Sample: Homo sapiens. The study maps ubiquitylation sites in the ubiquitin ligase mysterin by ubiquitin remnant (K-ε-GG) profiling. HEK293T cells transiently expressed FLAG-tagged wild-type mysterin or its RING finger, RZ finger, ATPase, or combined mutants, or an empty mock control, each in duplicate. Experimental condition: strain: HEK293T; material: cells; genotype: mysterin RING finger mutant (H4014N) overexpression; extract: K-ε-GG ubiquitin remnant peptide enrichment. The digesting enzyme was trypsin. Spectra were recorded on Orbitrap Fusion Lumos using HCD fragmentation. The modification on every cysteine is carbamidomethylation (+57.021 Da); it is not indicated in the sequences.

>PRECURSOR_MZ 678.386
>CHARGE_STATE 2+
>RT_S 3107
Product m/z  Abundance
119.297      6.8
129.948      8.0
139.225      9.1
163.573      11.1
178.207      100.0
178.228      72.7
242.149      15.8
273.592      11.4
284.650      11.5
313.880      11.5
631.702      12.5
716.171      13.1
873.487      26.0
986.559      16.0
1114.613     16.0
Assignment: LQQLVEK[+114.0429]IDR - 90%
Mods: a diglycine remnant of ubiquitin on K7
Elemental formula: C58H102N18O19
Calculated monoisotopic mass: 1354.7569 Da
Explained intensity: 22%
Bonds covered: 3 of 9
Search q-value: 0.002
Stretches of unproven order: L1-Q2, V5-R10
Interpreted peaks:
b2 242.149
y6 873.487
y7 986.559
y8 1114.613